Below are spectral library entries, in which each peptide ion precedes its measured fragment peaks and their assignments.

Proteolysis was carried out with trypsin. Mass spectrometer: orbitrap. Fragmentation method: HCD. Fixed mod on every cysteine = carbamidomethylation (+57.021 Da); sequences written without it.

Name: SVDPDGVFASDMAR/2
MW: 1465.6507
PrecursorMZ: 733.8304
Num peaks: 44
120.081 168 imm. F
129.101 306
133.061 155
134.764 142
136.076 527
147.077 170
147.113 157
159.113 461 a(2)
169.098 139 b(2)-H2O
175.071 190
185.092 154
187.108 252 b(2)
213.088 162
226.465 477
230.078 145
233.132 154
233.165 390
258.110 167
261.160 552
265.120 220
293.114 753
300.710 158
302.135 195 b(3)
341.184 157
424.224 301
553.261 168
578.274 170
579.255 203 y(5)
583.272 338 y(11)++
650.295 262 y(6)
662.299 196
669.293 221
707.346 138
797.361 999 y(7)
814.427 188
838.430 178
896.421 172
953.453 421 y(9)
1065.488 202
1068.452 158
1165.525 420 y(11)
1227.261 155
1261.822 160
1307.568 147
Estimated probability: 99%

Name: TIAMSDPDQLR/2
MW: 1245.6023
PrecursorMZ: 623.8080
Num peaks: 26
129.103 87
136.076 101
140.957 77
154.808 80
175.119 143 y(1)
187.144 999 a(2)
192.848 84
206.836 75
215.139 401 b(2)
221.084 305
225.044 181
226.446 171
226.475 178
239.095 221
286.178 274 b(3)
295.104 191
369.120 100
473.244 77
498.267 102
499.268 148
616.894 101
628.341 622 y(5)
743.374 121 y(6)
830.396 388 y(7)
961.445 210 y(8)
1032.470 666 y(9)
Estimated probability: 99%

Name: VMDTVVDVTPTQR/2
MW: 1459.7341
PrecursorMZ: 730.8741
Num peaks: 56
129.102 67
130.086 34
133.061 32
141.102 41
155.118 150
169.098 49
173.128 60 int. TV-CO
175.119 59 y(1)
185.092 43
186.122 28
201.124 72 int. TV
203.121 299 a(2)
217.083 104 int. DT
226.448 120
231.117 113 b(2)
270.144 71
298.141 97 int. DTV-H2O
316.152 75 int. DTV
330.114 79 int. MDT-H2O
346.144 91 b(3)
348.123 66 int. MDT
371.638 32
397.208 48
415.218 112 int. DTVV
419.197 46 a(4)
429.179 245 b(4)-H2O
445.215 36
447.191 196 b(4)
448.213 75
484.250 76 y(4)-NH3
500.258 46
501.282 236 y(4)
514.289 38
518.265 84 a(5)
528.248 133 b(5)-H2O
546.259 107 b(5)
563.243 80
564.237 36
577.793 38
586.800 106
602.324 287 y(5)
621.307 40
630.316 57
676.323 54
701.394 336 y(6)
790.366 110
816.421 536 y(7)
903.457 91
915.487 999 y(8)
1004.496 110
1014.551 218 y(9)
1075.533 73
1115.607 146 y(10)
1172.602 53
1173.590 65
1230.638 281 y(11)
Estimated probability: 99%

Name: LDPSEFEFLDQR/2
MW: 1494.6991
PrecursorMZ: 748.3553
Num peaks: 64
120.081 797 imm. F
129.102 329
136.076 827
141.102 130
157.097 231
167.081 107
169.097 145
175.119 153 y(1)
185.092 429
199.108 122
201.123 201 a(2)
217.083 96
226.439 108
226.469 460
227.103 259
229.118 171 b(2)
261.158 124
283.144 999
296.125 154 int. PSE-H2O
303.177 942 y(2)
311.139 622
314.137 287 int. PSE
332.192 88
340.186 162
382.178 114
418.204 113 y(3)
419.226 92
433.208 123
461.203 129 int. PSEF
495.260 108
496.258 165
531.290 267 y(4)
556.797 143
557.298 268
557.799 307
566.366 152
590.246 129 int. PSEFE
634.302 705 y(10)++
634.804 706 y(10)++ iso1
659.327 165
660.326 246
678.359 477 y(5)
684.775 105
731.340 96
739.829 150
772.400 123
807.398 490 y(6)
886.487 180
887.501 151
954.470 602 y(7)
956.449 124
965.422 177 b(8)
1015.533 102
1016.529 139
1083.518 414 y(8)
1084.503 334
1112.582 356
1113.587 587
1115.578 125
1170.539 595 y(9)
1183.630 118
1184.623 254
1185.657 343
1267.578 299
Estimated probability: 99%

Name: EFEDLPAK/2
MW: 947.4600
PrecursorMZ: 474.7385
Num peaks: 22
120.081 637 imm. F
147.113 217 y(1)
173.204 128
199.181 304
218.148 159 y(2)
226.443 282
226.474 340
227.176 224
231.112 827
249.125 235 a(2)
249.160 160
259.107 208 b(2)-H2O
315.202 999 y(3)
316.211 152
345.221 179
428.290 222 y(4)
447.178 200
447.775 300
543.312 303 y(5)
654.343 243 y(6)-H2O
672.356 413 y(6)
705.301 161
Estimated probability: 99%